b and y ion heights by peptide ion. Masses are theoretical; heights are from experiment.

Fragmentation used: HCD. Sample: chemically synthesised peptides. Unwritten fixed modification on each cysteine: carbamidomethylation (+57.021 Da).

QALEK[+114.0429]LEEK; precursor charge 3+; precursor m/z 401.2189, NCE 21
147.113,0.330 (y1)
200.103,0.100 (b2)
259.645,0.080 (y4 2+)
276.155,0.530 (y2)
313.187,0.040 (b3)
342.687,0.040 (b5 2+)
380.714,0.660 (y5 2+)
405.198,0.810 (y3)
442.230,0.060 (b4)
445.235,0.150 (y6 2+)
501.777,0.460 (y7 2+)
518.282,1.000 (y4)
528.272,0.050 (b8 2+)
537.295,0.100 (y8 2+)
760.420,0.200 (y5)
889.463,0.080 (y6)

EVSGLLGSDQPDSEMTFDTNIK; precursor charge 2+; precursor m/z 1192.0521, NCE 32
147.113,0.050 (y1)
229.118,0.070 (b2)
260.197,0.060 (y2)
316.150,0.020 (b3)
373.172,0.240 (b4)
374.240,0.110 (y3)
475.287,0.310 (y4)
486.256,0.310 (b5)
590.314,0.270 (y5)
599.340,0.120 (b6)
656.361,0.040 (b7)
699.316,0.040 (y12 2+)
737.383,0.230 (y6)
743.393,0.030 (b8)
838.430,0.290 (y7)
858.420,0.040 (b9)
949.428,0.050 (y17 2+)
969.471,0.230 (y8)
986.479,0.020 (b10)
1098.514,0.080 (y9)
1185.546,0.240 (y10)
1300.573,0.080 (y11)
1397.625,1.000 (y12)
1525.684,0.070 (y13)
1640.711,0.110 (y14)
1727.743,0.090 (y15)
1784.764,0.360 (y16)
1897.848,0.090 (y17)

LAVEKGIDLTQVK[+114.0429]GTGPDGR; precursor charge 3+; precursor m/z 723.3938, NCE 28
175.119,0.050 (y1)
185.128,0.210 (b2)
232.140,0.230 (y2)
284.197,0.080 (b3)
413.239,0.060 (b4)
444.220,0.100 (y4)
451.228,0.170 (y8 2+)
470.279,0.040 (b9 2+)
500.762,0.160 (y9 2+)
501.242,0.240 (y5)
520.803,0.030 (b10 2+)
564.791,0.060 (y10 2+)
584.832,0.070 (b11 2+)
602.289,0.180 (y6)
615.315,0.060 (y11 2+)
659.311,1.000 (y7)
711.440,0.040 (b7)
729.371,0.070 (y13 2+)
755.435,0.110 (b13 2+)
814.424,0.060 (y15 2+)
826.467,0.130 (b8)
901.449,0.490 (y8)
939.551,0.100 (b9)
942.992,0.060 (y17 2+)
969.021,0.050 (b18 2+)
992.527,0.080 (y18 2+)
1000.517,0.230 (y9)
1040.599,0.100 (b10)
1128.576,0.080 (y10)
1168.657,0.120 (b11)
1267.726,0.100 (b12)

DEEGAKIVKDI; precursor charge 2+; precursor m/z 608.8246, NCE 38
132.102,0.694 (y1)
245.077,1.000 (b2)
247.129,0.200 (y2)
372.182,0.035 (b7 2+)
374.119,0.094 (b3)
375.224,0.365 (y3)
431.141,0.188 (b4)
474.292,0.153 (y4)
502.178,0.247 (b5)
543.277,0.118 (b10 2+)
587.376,0.059 (y5)
630.273,0.106 (b6)
715.471,0.094 (y6)
743.357,0.400 (b7)
842.425,0.212 (b8)
843.530,0.082 (y8)
970.520,0.035 (b9)
972.572,0.059 (y9)

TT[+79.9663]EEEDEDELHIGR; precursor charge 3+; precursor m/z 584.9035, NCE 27
175.119,0.160 (y1)
232.140,0.300 (y2)
241.645,0.160 (y4 2+)
283.069,0.140 (b2)
298.187,0.220 (y5 2+)
345.224,0.380 (y3)
362.709,0.200 (y6 2+)
420.222,0.180 (y7 2+)
482.283,0.620 (y4)
484.743,0.410 (y8 2+)
542.257,0.470 (y9 2+)
595.367,0.200 (y5)
606.778,0.600 (y10 2+)
671.299,1.000 (y11 2+)
724.410,0.100 (y6)
735.821,0.720 (y12 2+)
839.437,0.110 (y7)
968.480,0.240 (y8)
1083.506,0.150 (y9)

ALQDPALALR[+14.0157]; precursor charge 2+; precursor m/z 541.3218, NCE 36
185.128,0.120 (b2)
189.135,0.090 (y1)
302.219,0.030 (y2)
313.187,0.030 (b3)
327.719,0.120 (y6 2+)
373.256,0.110 (y3)
428.214,0.020 (b4)
486.340,0.090 (y4)
557.377,0.090 (y5)
654.430,1.000 (y6)
769.457,0.240 (y7)
897.515,0.120 (y8)

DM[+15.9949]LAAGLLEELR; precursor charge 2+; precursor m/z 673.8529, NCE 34
175.119,0.190 (y1)
263.070,1.000 (b2)
288.203,0.140 (y2)
376.154,0.440 (b3)
417.246,0.070 (y3)
447.191,0.150 (b4)
518.228,0.030 (b5)
546.288,0.090 (y4)
575.249,0.020 (b6)
659.372,0.150 (y5)
688.333,0.020 (b7)
772.456,0.080 (y6)
829.478,0.410 (y7)
900.515,0.470 (y8)
971.552,0.370 (y9)
1084.636,0.220 (y10)

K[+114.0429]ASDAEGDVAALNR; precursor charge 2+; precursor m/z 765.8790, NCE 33
175.119,0.080 (y1)
289.162,0.080 (y2)
314.182,0.260 (b2)
401.214,0.130 (b3)
402.246,0.100 (y3)
473.283,0.150 (y4)
516.241,0.060 (b4)
544.320,0.220 (y5)
587.278,0.060 (b5)
643.389,0.410 (y6)
716.321,0.040 (b6)
758.416,0.090 (y7)
815.437,0.520 (y8)
888.369,0.030 (b8)
944.480,0.370 (y9)
987.438,0.020 (b9)
1015.517,0.530 (y10)
1129.512,0.010 (b11)
1130.544,0.290 (y11)
1217.576,1.000 (y12)
1288.613,0.380 (y13)

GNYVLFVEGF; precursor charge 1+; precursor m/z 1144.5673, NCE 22
335.135,0.111 (b3)
352.150,0.091 (y3)
434.203,0.263 (b4)
451.219,0.061 (y4)
547.287,0.354 (b5)
598.287,0.283 (y5)
694.356,0.838 (b6)
711.371,0.354 (y6)
793.424,1.000 (b7)
922.467,0.778 (b8)
973.503,0.061 (y8)
979.488,0.323 (b9)

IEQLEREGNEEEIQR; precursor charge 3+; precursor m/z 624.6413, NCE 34
175.119,0.220 (y1)
243.134,0.290 (b2)
303.178,0.100 (y2)
371.193,0.110 (b3)
416.262,0.180 (y3)
545.304,0.220 (y4)
630.302,0.220 (y10 2+)
674.347,0.180 (y5)
694.824,0.250 (y11 2+)
751.366,0.490 (y12 2+)
785.373,0.050 (b13 2+)
803.389,0.060 (y6)
815.395,1.000 (y13 2+)
879.916,0.660 (y14 2+)
917.432,0.030 (y7)
955.484,0.010 (b8)
974.454,0.090 (y8)
1069.527,0.030 (b9)
1103.496,0.050 (y9)
1198.570,0.020 (b10)
1327.612,0.020 (b11)
1456.655,0.020 (b12)

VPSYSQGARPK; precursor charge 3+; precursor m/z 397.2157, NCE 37
147.113,0.095 (y1)
197.128,0.081 (b2)
236.156,0.027 (y4 2+)
244.166,0.230 (y2)
264.666,0.027 (y5 2+)
284.160,0.027 (b3)
372.212,0.095 (y7 2+)
453.743,0.041 (y8 2+)
471.304,0.162 (y4)
497.259,0.041 (y9 2+)
528.325,1.000 (y5)
656.384,0.338 (y6)
743.416,0.852 (y7)
906.479,0.243 (y8)
993.511,0.392 (y9)

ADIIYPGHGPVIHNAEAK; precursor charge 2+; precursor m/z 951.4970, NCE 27
300.155,0.460 (b3)
347.193,0.060 (y3)
413.239,0.320 (b4)
576.303,0.150 (b5)
586.812,0.100 (y11 2+)
663.849,0.890 (y13 2+)
669.331,0.110 (y6)
745.381,0.390 (y14 2+)
778.404,0.060 (b15 2+)
782.416,0.070 (y7)
801.923,0.100 (y15 2+)
842.926,0.260 (b16 2+)
858.465,0.230 (y16 2+)
867.436,0.130 (b8)
878.444,0.170 (b17 2+)
978.537,0.080 (y9)
1035.558,0.260 (y10)
1172.617,0.110 (y11)
1229.639,0.140 (y12)
1233.663,0.100 (b12)
1326.691,1.000 (y13)
1370.722,0.060 (b13)
1489.755,0.180 (y14)